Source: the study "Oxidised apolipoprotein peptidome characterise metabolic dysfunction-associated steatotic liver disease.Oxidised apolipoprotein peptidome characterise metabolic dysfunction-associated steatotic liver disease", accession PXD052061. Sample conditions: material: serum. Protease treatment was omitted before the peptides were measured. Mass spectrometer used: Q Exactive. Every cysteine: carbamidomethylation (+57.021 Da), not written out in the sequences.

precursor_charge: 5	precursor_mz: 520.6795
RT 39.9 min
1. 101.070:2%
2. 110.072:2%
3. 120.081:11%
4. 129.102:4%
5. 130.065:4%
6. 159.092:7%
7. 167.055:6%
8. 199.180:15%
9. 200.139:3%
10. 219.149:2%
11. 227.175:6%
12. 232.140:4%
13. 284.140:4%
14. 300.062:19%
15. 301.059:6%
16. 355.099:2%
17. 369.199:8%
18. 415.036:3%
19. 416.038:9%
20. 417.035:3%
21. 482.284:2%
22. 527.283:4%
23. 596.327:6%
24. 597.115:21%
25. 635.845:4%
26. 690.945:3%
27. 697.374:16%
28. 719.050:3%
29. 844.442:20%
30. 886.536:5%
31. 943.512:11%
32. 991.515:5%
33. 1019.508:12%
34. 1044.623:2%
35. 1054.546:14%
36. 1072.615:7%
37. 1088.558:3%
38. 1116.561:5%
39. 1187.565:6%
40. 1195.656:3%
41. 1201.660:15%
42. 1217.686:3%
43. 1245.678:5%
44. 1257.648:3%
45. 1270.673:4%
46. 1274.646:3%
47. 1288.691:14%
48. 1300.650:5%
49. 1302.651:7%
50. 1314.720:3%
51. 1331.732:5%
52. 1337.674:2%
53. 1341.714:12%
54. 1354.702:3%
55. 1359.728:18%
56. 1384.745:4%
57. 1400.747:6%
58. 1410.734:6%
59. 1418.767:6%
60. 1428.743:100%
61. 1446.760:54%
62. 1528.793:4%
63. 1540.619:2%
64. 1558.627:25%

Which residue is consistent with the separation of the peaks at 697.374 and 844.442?
The residue mass of phenylalanine (F) is 147.068, which matches the gap of 147.068.

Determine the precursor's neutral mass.
2598.361 Da, obtained as 5 × (m/z − 1.00728).

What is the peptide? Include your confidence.
IIGGQKAKMGNFPWQVFTNIHGR (99%)

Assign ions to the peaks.
101.07 imm(Q); 110.07 imm(H); 120.08 imm(F); 159.09 imm(W); 199.18 a2; 227.18 b2; 232.14 y2; 369.20 y3; 482.28 y4; 527.28 y9-H2O++; 596.33 y5; 697.37 y6; 844.44 y7; 943.51 y8; 1054.55 y9-NH3; 1217.69 a12; 1245.68 b12; 1257.65 y10; 1337.67 y11-NH3; 1354.70 y11

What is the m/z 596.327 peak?
The peak at m/z 596.327 is y5: the last 5 residues (NIHGR), charge 1+.

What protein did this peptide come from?
Complement C1r subcomponent (C1R, P00736), residues 464 to 486.

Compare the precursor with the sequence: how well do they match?
A theoretical m/z of 520.6801 puts the error at -1.2 ppm.

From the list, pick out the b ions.
b2 and b12.